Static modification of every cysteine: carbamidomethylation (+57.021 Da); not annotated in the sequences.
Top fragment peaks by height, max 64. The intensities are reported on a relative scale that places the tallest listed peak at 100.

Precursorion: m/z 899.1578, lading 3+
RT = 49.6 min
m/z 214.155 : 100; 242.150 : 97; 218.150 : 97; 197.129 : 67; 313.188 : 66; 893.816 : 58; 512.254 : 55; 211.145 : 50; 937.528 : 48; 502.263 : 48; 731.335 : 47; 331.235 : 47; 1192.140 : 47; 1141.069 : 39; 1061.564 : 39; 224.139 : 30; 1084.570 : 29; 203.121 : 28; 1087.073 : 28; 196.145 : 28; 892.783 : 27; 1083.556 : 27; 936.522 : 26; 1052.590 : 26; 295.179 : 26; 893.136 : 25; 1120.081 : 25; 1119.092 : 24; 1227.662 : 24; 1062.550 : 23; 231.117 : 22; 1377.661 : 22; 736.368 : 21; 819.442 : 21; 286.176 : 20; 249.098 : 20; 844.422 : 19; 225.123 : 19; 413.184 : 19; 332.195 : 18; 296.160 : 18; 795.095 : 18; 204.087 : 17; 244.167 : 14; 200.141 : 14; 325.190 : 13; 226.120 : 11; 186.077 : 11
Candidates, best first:
1. QLAPIWDKLGETYKDHENIIIAK (high, 90%)
Chemical formula: C124H195N31O36
Theoretical neutral mass: 2694.4381 Da
Error: +5.0 ppm
Explained intensity: 49%
Bonds covered: 7 of 22
Measured neutral mass: 2694.452 Da
Peaks accounted for:
| m/z | ion |
|---|---|
| 200.141 | y2-H2O |
| 211.145 | int. PI |
| 214.155 | a2 |
| 218.150 | y2 |
| 224.139 | b2-H2O |
| 225.123 | b2-NH3 |
| 242.150 | b2 |
| 295.179 | b3-H2O |
| 296.160 | b3-NH3 |
| 313.188 | b3 |
| 331.235 | y3 |
| 512.254 | int. PIWD |
| 795.095 | y20^3 |
| 936.522 | y16^2 |
| 1052.590 | y9 |
| 1087.073 | y18^2 |
| 1192.140 | y20^2 |
| 1227.662 | y21^2 |

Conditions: Sample from Mus musculus. Digestion was done with trypsin. The mass spectrometer used for acquisition was Q Exactive.